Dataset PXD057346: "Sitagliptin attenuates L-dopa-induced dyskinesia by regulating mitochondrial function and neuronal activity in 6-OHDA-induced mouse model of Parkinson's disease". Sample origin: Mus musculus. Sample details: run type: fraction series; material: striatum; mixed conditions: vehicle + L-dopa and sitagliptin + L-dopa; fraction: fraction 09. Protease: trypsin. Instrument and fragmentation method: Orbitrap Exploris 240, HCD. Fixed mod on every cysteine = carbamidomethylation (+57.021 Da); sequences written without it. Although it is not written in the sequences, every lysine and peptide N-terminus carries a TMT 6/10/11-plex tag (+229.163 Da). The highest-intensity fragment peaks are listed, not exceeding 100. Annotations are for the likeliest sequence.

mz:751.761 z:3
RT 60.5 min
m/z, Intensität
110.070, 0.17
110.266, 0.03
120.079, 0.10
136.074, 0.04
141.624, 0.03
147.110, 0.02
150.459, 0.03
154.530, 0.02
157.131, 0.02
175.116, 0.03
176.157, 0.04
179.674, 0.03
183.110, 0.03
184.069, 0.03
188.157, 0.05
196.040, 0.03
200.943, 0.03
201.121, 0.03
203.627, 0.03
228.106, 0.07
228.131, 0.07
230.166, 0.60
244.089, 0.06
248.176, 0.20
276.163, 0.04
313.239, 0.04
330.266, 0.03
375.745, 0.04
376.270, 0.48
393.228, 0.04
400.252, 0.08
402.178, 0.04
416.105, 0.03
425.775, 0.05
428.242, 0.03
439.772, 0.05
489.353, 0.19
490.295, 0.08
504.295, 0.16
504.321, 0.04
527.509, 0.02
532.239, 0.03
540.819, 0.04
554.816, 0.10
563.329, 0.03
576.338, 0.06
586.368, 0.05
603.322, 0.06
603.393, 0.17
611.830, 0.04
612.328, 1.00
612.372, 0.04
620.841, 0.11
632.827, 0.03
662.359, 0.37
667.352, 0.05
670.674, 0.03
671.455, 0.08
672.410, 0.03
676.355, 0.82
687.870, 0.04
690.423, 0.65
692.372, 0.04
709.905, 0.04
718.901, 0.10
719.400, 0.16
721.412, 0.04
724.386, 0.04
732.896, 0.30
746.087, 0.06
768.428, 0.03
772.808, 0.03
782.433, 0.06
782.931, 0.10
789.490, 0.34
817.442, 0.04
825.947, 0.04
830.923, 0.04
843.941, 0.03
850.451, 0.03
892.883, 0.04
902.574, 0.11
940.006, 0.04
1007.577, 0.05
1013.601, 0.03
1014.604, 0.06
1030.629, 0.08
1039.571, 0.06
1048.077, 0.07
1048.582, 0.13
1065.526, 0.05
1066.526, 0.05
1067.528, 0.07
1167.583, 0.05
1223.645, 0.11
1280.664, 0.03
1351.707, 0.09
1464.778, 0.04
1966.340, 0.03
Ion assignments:
136.074: imm. Y
228.131: internal NL
230.166: cleaved tag
244.089: internal DQ
375.745: b(2)²⁺
376.270: y(1)
393.228: b(1)
428.242: internal QLVS
439.772: b(3)²⁺
489.353: y(2)
504.295: b(4)²⁺
554.816: b(5)²⁺
586.368: y(3)-NH3
603.322: b(6)-H2O²⁺
603.393: y(3)
612.328: b(6)²⁺
667.352: b(7)-H2O²⁺
672.410: y(4)-H2O
676.355: b(7)²⁺
690.423: y(4)
724.386: b(8)-NH3²⁺
732.896: b(8)²⁺
746.087: parent-NH3³⁺
782.433: b(9)²⁺
782.931: b(9)²⁺ iso1
789.490: y(5)
825.947: b(10)²⁺
902.574: y(6)
1007.577: b(4)
1013.601: y(7)-NH3
1030.629: y(7)
1223.645: b(6)
1351.707: b(7)
1464.778: b(8)
Top candidate: YKQETDQLVSNLK
Confidence in the match: firm, 99%
Mods: only the fixed ones
Calculated mass: 2252.2985 Da
Explained intensity: 63%
Cleavages seen: 12 of 12
Protein match: Unconventional myosin-Va (Myo5a, Q99104)
Precursor neutral mass: 2252.261 Da
Residues the ladder does not order: none